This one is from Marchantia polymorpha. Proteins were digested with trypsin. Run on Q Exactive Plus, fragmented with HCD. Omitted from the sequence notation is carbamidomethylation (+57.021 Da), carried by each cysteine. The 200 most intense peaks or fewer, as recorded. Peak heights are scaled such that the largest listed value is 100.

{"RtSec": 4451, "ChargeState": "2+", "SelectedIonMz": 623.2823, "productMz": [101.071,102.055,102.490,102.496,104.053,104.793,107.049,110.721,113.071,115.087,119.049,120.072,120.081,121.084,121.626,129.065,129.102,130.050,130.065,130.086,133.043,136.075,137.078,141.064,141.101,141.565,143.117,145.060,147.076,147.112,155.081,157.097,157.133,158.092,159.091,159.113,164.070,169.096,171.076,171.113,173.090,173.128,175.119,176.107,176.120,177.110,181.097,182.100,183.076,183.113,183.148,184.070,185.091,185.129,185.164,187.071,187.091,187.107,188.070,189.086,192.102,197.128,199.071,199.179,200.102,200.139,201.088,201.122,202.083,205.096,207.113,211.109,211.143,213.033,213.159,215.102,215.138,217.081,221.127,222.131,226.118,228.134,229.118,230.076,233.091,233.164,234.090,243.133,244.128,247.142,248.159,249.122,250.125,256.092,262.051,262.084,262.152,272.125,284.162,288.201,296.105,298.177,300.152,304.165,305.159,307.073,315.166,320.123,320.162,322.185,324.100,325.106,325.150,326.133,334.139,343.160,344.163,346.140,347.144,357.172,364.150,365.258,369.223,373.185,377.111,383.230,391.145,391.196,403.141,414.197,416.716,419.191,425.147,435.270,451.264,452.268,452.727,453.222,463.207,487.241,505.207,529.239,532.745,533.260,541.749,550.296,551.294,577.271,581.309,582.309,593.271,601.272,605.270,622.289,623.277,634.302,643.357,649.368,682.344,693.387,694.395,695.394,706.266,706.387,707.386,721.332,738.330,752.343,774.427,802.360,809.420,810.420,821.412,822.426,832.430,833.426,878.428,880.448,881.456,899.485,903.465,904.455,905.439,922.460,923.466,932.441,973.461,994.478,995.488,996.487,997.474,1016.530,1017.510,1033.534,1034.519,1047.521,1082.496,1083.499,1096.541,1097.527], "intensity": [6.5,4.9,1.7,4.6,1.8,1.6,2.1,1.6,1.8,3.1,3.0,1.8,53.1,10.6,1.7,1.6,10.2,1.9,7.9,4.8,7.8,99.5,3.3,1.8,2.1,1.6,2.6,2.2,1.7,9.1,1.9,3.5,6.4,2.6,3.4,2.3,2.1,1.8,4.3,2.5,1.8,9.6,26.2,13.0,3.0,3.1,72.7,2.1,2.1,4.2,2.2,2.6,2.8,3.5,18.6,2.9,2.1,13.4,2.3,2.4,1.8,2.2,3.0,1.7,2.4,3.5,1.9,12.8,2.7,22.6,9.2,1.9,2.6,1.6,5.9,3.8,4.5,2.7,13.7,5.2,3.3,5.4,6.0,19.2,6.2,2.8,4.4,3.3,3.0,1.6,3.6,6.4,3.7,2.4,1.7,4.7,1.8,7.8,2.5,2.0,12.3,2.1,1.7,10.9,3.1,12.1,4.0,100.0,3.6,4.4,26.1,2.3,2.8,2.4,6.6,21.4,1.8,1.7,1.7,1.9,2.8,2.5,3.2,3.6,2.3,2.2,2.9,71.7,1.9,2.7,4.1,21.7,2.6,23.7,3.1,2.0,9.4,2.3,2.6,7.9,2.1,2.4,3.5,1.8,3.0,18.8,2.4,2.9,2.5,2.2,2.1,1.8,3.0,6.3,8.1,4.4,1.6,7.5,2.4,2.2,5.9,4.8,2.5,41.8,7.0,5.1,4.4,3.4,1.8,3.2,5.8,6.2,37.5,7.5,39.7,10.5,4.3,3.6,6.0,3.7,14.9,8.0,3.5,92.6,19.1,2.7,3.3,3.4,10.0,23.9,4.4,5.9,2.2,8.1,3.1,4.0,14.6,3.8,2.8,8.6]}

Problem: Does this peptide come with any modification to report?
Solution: The answer is no.

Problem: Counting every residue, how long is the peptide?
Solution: 10 amino acid residues.

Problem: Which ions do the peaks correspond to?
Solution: y1 +R = 175.12 | y2 +F = 322.19 | y3 +L = 435.27 | y4 +D = 550.30 | y5 +V = 649.37 | y6 +G = 706.39 | y7 +D = 821.41 | y8 +T = 922.46 | y9 +C = 1082.50 | y9^2 = 541.75 | b2 +YC = 324.10 | b3 +T = 425.15 | y1-17 = 158.09 | y2-17 = 305.16 | y8-18 = 904.46 | y8-17 = 905.44 | y8-18^2 = 452.73 | y8-17^2 = 453.22 | y9-18^2 = 532.75 | a2 = 296.11 | precursor^2 = 623.28 | int. DGV = 272.13 | int. CTD = 377.11 | immonium F = 120.08 | immonium C(cam) = 133.04 | immonium Y = 136.08 | immonium F isotope = 121.08 | immonium Y isotope = 137.08 | y1 isotope = 176.12 | b2 isotope = 325.11 | y4 isotope = 551.29 | y6 isotope = 707.39 | y8 isotope = 923.47 | y9 isotope = 1083.50

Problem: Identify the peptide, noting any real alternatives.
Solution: YCTDGVDLFR
Estimated probability: 99%
Also possible: none found

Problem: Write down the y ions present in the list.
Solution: y1, y2, y3, y4, y5, y6, y7, y8 and y9.

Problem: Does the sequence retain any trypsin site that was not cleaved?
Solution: None were missed.

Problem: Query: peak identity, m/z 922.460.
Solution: The ion at m/z 922.460 is y8, corresponding to the last 8 residues (TDGVDLFR), charge 1+.